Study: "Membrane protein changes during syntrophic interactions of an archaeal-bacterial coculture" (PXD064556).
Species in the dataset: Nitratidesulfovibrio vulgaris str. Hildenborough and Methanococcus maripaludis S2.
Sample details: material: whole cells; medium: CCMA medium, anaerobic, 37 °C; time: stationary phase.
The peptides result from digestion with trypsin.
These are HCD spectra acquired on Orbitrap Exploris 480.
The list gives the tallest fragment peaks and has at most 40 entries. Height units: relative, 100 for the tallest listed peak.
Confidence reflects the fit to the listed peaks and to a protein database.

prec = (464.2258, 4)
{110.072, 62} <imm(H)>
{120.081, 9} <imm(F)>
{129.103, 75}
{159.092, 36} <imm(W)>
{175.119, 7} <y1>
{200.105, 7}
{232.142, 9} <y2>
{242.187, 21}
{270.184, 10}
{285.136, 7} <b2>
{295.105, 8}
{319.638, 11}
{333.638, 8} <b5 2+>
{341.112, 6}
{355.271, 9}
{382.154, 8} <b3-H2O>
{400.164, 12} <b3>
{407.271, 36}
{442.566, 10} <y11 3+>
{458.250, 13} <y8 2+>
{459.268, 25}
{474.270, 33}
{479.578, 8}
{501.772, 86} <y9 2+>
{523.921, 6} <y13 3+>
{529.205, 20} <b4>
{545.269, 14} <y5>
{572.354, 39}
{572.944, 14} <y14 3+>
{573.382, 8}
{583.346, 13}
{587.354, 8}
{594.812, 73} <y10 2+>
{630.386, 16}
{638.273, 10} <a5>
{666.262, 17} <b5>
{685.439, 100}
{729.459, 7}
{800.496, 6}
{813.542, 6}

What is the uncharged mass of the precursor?
M = (m/z − 1.00728) × 4 = 1852.874 Da.

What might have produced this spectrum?
HFDEHWSTLRPSEGR
Probability: 0.99
Looks chimeric with: IKLLGQVR, charge 2, m/z 463.81; its peaks: b2 242.187, b3 355.271, y4 459.268, y5 572.354, y6 685.439